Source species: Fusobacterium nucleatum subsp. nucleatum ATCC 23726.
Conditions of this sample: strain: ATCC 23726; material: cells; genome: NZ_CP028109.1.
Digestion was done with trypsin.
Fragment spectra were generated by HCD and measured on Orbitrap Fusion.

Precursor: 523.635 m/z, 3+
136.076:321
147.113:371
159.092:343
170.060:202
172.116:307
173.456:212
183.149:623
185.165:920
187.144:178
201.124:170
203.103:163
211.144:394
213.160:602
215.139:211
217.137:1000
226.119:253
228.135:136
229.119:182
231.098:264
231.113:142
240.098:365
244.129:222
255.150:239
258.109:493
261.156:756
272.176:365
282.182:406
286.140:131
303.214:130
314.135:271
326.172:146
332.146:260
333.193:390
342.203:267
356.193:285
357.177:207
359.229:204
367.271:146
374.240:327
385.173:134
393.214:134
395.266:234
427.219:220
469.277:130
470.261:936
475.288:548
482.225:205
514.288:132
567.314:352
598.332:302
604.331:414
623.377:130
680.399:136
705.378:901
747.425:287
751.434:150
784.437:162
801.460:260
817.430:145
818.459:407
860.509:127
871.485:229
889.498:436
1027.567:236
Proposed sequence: IVEQPLALTETLNK
Chance of being right: 99%
Modifications: none | Calculated mass: 1567.8821 Da | Matched intensity: 47% | Protein: Small ribosomal subunit protein uS9 (rpsI, Q8RGG8) | Species: Fusobacterium nucleatum | Measured neutral mass: 1567.883 Da | Stretches of unproven order: I1-V2
Fragment ions:
147.113 → y1
261.156 → y2
374.240 → y3
475.288 → y4
604.331 → y5
705.378 → y6
818.459 → y7
889.498 → y8
213.160 → b2
342.203 → b3
470.261 → b4
567.314 → b5
680.399 → b6
751.434 → b7
244.129 → y2-NH3
871.485 → y8-H2O
185.165 → a2
282.182 → int PLA
314.135 → int TET-H2O
332.146 → int TET
357.177 → int VEQ
395.266 → int PLAL